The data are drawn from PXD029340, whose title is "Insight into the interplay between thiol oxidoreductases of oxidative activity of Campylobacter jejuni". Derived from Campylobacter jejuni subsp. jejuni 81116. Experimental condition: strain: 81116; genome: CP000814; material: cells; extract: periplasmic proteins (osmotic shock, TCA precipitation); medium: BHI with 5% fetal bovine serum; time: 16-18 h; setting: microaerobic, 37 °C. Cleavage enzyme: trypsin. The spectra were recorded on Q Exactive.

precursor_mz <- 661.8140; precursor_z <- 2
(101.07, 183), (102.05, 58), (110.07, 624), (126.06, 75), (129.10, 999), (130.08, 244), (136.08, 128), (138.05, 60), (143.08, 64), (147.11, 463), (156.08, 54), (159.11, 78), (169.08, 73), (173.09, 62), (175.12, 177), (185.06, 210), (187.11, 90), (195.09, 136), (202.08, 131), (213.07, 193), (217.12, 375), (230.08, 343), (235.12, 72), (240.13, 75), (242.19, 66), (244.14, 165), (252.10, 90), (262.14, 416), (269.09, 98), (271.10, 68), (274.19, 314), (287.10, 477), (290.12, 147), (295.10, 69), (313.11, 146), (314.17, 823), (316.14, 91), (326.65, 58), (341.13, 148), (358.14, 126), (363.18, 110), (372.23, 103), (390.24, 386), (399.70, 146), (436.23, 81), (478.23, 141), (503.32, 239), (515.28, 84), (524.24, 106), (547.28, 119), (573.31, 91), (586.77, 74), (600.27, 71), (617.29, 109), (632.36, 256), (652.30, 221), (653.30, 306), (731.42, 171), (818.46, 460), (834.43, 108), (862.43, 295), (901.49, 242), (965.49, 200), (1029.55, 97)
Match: DNGAM(ox)SVEIKDK (prob. 0.99)
Explained intensity: 36%
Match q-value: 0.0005
Measured neutral mass: 1321.613 Da
Peaks accounted for: 262.14 y2, 390.24 y3, 503.32 y4, 632.36 y5, 731.42 y6, 818.46 y7, 965.49 y8, 547.28 y10^2, 230.08 b2, 287.10 b3, 358.14 b4, 130.08 y1-NH3, 372.23 y3-H2O, 901.49 y8-CH4SO, 1029.55 y10-CH4SO, 515.28 y10-CH4SO^2, 269.09 b3-H2O, 202.08 a2, 653.30 precursor-NH3^2